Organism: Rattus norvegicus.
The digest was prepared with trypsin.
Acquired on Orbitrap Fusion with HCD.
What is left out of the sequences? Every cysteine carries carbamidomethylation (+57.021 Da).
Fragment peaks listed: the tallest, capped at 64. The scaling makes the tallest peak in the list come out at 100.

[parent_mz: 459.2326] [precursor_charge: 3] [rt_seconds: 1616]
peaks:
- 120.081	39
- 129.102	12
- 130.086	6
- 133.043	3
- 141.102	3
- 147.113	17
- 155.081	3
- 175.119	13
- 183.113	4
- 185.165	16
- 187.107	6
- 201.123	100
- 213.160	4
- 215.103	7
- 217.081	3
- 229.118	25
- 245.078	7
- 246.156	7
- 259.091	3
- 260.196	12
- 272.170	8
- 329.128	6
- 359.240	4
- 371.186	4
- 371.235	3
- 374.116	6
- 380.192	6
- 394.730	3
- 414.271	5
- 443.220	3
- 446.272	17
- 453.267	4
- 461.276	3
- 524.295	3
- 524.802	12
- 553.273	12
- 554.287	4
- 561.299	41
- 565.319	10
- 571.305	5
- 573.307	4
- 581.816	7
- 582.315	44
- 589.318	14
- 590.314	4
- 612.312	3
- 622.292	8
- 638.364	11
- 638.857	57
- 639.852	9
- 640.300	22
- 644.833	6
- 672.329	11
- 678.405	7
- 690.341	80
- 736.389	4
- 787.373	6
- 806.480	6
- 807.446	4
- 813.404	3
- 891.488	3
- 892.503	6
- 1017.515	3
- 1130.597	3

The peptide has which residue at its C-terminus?
Lysine, symbol K.

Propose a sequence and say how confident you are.
SPRPDSFEAEIK
Assignment confidence: firm
Other contenders: -

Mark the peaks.
120.08 → imm F
129.10 → y1-H2O
130.09 → y1-NH3
147.11 → y1
260.20 → y2
553.27 → b5
571.31 → y5-H2O
589.32 → y5
612.31 → a6
622.29 → b6-H2O
640.30 → b6
644.83 → y11++
736.39 → y6
787.37 → b7

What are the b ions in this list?
b5, b6 and b7.

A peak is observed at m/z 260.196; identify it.
The signal at m/z 260.196 corresponds to y2, namely the last 2 residues (IK), charge 1+.

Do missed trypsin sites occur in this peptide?
No missed cleavages.